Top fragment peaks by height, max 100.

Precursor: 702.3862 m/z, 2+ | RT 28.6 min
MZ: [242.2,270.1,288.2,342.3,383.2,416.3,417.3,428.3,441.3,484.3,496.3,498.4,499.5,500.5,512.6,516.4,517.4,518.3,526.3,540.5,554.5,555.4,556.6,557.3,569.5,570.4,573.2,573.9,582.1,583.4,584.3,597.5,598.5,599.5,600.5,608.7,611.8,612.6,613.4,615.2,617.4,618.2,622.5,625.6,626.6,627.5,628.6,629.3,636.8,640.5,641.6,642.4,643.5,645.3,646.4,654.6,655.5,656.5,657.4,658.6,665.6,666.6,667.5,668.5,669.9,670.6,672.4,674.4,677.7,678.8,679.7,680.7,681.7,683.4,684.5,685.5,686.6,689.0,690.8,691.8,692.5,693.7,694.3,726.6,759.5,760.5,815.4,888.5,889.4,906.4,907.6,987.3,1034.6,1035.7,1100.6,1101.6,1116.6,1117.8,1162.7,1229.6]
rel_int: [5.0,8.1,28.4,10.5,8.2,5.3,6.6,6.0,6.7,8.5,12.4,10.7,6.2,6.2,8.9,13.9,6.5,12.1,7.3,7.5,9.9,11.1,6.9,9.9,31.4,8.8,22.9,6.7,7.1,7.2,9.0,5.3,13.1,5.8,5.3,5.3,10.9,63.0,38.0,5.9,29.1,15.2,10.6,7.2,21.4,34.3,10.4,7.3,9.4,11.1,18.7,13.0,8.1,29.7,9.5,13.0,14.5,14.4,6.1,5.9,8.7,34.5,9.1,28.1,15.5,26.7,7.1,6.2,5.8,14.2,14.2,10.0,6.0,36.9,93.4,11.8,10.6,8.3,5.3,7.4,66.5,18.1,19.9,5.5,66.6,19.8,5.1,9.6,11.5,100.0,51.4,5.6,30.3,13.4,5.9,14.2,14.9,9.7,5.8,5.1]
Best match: AVAQKFGGEVELR [99%]
Modifications: none | Molecular formula: C62H102N18O19 | Share of listed intensity explained: 31% | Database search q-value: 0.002 | Source protein: Ribose-5-phosphate isomerase (Rpia, P47968) | Residues: 221-233 | Observed mass: 1402.758 Da | Residues the ladder does not order: A1-A3, G7-E9
Matched peaks: 242.2 = b3; 270.1 = y2-18; 288.2 = y2; 342.3 = a4; 417.3 = y3; 498.4 = b5; 516.4 = y4; 517.4 = y4 13C; 582.1 = y10^2+; 617.4 = y11^2+ or a6; 645.3 = y5 or b6; 674.4 = a7; 759.5 = y7; 760.5 = y7 13C; 888.5 = b9; 889.4 = y8-17; 906.4 = y8; 907.6 = y8 13C; 1034.6 = y9; 1035.7 = y9 13C; 1116.6 = b11; 1117.8 = b11 13C; 1162.7 = y10; 1229.6 = b12

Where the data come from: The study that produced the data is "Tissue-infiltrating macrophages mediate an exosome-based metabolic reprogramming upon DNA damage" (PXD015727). The specimen is from Mus musculus. Experimental condition: run type: fraction series; material: bone marrow-derived macrophage conditioned medium; medium: serum-free medium; time: 24 hours culture; extract: SDS-PAGE gel slices, in-gel trypsin digest. Proteins were cut into peptides with trypsin. The mass spectrometer used for acquisition was LTQ Orbitrap. Fragment masses are of low resolution, good to about 0.5 m/z.